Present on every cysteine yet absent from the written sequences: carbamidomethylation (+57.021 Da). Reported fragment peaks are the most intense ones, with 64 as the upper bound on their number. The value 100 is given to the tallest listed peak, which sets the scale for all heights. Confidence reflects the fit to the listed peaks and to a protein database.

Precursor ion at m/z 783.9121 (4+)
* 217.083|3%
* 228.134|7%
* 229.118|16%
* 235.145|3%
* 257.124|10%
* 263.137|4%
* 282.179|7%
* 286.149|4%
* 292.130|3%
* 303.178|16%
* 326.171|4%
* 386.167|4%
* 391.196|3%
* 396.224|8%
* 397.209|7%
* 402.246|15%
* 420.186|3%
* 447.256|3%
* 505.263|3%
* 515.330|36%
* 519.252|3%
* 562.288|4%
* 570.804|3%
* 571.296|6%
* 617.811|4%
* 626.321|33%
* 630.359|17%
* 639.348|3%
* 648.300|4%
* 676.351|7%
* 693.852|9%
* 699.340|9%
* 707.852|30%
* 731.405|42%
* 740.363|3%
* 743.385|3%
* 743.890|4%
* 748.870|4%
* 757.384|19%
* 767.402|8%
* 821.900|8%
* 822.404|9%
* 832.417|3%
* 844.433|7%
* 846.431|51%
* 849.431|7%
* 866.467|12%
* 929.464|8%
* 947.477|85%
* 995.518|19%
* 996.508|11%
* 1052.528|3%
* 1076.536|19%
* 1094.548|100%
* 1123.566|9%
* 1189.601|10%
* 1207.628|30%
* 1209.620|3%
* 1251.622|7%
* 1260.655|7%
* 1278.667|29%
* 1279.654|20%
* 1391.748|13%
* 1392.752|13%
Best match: DLPALNKDQVEGAQYVIALFTDTDLVQR
Match confidence: confident
PTMs: none
Chemical formula: C139H222N36O46
Precursor mass error: +1.7 ppm
Share of listed intensity explained: 72%
Organism: Streptococcus mutans
Observed mass: 3131.619 Da
Order not fixed by the main ion series: D1-L2, L5-Q9, V10-A13, Q14-Y15, Q27-R28
Labelled peaks: int TD = 217.083, int LN = 228.134, b2 = 229.118, int YV-CO = 235.145, int GAQ = 257.124, int YV = 263.137, int LPA = 282.179, y2-NH3 = 286.149, int QY = 292.130, y2 = 303.178, b3 = 326.171, int EGAQ = 386.167, int QYV = 391.196, int PALN = 396.224, b4 = 397.209, y3 = 402.246, int GAQY = 420.186, int YVIA = 447.256, y4 = 515.330, y5 = 630.359, int PALNKD = 639.348, b13++ = 676.351, y6 = 731.405, b15++ = 821.900, b15++ isotope = 822.404, y7 = 846.431, y8-H2O = 929.464, y8 = 947.477, b9 = 995.518, y9-H2O = 1076.536, y9 = 1094.548, y10 = 1207.628, y11-H2O = 1260.655, y11 = 1278.667, y12 = 1391.748, y12 isotope = 1392.752

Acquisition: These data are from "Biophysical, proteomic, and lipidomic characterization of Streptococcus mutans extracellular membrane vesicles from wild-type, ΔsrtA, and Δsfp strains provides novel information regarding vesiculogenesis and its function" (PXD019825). In terms of species, the sample is from Streptococcus mutans serotype C. Sample conditions: material: cytoplasmic membrane; medium: Terleckyj defined medium; genotype: sfp deletion. Digested with trypsin. Instrument | Q Exactive HF.